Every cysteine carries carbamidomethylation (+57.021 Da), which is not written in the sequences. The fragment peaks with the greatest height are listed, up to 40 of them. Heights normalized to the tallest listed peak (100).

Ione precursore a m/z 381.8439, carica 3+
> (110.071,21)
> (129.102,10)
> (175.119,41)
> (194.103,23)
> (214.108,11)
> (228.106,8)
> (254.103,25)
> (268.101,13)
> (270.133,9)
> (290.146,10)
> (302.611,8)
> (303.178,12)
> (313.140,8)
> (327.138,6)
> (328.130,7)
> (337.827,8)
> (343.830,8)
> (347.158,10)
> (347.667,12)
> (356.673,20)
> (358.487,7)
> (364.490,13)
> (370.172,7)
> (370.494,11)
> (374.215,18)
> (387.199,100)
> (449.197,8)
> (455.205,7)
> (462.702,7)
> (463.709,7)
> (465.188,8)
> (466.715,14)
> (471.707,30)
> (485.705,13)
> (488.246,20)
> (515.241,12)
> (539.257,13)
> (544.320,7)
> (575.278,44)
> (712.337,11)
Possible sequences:
* NPGYHSTPDR (confident, 99%)
Molecular formula: C48H70N16O17
Calculated mass: 1142.5105 Da
Precursor error: -0.5 ppm
Share of listed intensity explained: 56%
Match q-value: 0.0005
Species: Homo sapiens
Termini: one end was not made by the enzyme
Order taken from the database: G3-Y4
Ions assigned: 387.20 [y3], 575.28 [y5], 175.12 [y1], 194.10 [y3^2+], 110.07 [imm H], 356.67 [y6^2+], 488.25 [y4], 466.72 [y8^2+], 347.67 [y6-18^2+], 515.24 [y9^2+], 712.34 [y6], 290.15 [y2], 343.83 [y9^3+], 370.17 [y3-17], 455.21 [internal PGYH]

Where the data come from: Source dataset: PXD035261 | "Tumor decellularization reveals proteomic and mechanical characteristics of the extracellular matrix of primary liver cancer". Organism(s): Homo sapiens. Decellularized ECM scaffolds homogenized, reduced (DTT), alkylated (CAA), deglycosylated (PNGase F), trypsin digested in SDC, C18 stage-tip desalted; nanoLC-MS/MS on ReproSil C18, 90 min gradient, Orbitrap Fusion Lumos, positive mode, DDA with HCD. The proteins were cleaved with trypsin. Instrument and fragmentation method: Orbitrap Fusion Lumos, HCD.